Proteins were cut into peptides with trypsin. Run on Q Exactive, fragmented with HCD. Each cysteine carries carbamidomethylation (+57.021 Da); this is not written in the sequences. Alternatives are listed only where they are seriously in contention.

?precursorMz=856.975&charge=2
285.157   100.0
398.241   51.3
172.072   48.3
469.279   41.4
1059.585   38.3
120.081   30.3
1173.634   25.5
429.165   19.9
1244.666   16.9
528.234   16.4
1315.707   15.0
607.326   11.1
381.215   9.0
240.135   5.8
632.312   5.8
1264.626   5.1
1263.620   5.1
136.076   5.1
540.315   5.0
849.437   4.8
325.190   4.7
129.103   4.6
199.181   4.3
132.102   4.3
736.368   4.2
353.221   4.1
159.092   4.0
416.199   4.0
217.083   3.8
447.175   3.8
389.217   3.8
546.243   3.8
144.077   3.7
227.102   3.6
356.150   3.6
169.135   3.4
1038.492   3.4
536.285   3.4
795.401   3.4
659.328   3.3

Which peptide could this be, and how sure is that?
(carb)-QLLAANPILEAFGNAK
Est. probability: 90%

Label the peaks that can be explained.
389.22 y(4) | 536.29 y(5) | 607.33 y(6) | 736.37 y(7) | 1059.59 y(10) | 1173.63 y(11) | 1244.67 y(12) | 1315.71 y(13) | 172.07 b(1) | 285.16 b(2) | 398.24 b(3) | 469.28 b(4) | 540.32 b(5) | 129.10 y(1)-H2O | 381.22 b(3)-NH3 | 144.08 a(1) | 325.19 int NPI | 120.08 Imm-F